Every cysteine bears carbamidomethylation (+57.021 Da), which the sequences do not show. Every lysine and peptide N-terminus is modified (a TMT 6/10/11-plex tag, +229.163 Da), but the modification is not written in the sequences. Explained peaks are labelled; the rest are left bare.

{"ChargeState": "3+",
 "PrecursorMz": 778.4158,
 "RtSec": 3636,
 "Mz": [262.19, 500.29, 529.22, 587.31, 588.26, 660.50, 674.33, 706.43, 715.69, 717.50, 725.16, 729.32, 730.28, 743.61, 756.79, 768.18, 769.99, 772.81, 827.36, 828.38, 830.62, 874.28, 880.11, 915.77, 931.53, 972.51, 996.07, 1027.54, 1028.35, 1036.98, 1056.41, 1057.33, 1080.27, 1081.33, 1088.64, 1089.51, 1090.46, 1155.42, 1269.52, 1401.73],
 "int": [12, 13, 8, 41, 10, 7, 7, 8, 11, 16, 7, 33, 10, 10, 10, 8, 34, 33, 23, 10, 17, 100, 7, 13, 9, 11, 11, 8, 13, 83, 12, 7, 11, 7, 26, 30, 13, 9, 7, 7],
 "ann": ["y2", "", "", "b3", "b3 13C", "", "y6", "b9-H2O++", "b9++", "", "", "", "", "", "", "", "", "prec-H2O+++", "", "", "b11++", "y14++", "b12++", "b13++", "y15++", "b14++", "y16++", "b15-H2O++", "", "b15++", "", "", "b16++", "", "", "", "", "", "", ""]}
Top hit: LEDGQENGKTEVAIESR [very strong, 99%]
Molecular formula: C92[13C]8H167N25[15N]2O36; Share of listed intensity explained: 55%; Neutral mass: 2332.226 Da; Residues the ladder does not order: G4-K9, T10-E11

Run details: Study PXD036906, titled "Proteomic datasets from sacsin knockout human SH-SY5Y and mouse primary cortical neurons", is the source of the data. Species: Mus musculus. Protease used: trypsin. Fragmented by CID. Low-resolution MS/MS; allow 0.5 m/z on fragment masses.